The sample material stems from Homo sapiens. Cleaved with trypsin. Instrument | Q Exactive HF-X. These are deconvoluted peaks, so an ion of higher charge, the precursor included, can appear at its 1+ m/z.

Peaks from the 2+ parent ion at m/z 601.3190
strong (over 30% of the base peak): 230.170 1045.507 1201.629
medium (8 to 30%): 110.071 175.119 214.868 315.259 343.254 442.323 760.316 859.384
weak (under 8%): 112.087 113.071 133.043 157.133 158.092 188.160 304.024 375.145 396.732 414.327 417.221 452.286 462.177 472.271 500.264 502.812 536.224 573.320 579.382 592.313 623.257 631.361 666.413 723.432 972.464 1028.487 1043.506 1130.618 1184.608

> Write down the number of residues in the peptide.
It contains 9 residues.

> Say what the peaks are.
[(175.119, "y1 +R"), (536.224, "y5"), (623.257, "y6 +S"), (760.316, "y7 +H"), (859.384, "y8 +V"), (343.254, "b1 +[TMT6plex]-L"), (442.323, "b2 +V"), (579.382, "b3 +H"), (666.413, "b4 +S"), (723.432, "b5 +G"), (158.092, "y1-NH3"), (375.145, "y3-NH3"), (462.177, "y4-NH3"), (396.732, "b6-H2O 2+"), (315.259, "a1"), (414.327, "a2"), (592.313, "prec-H2O 2+"), (1201.629, "prec"), (110.071, "imm. H"), (112.087, "imm. R-NH3"), (133.043, "imm. C(cam)"), (230.170, "cleaved tag")]

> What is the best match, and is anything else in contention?
[TMT6plex]-LVHSGSGC[Carbamidomethyl]R (prob. 0.99)

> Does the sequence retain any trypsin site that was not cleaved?
The peptide contains none.

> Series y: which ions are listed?
y1, y5, y6, y7 and y8.

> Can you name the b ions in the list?
b1, b2, b3, b4 and b5.

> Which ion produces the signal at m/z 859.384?
Ion y8 is the peak at m/z 859.384: the last 8 residues (VHSGSGCR), charge 1+.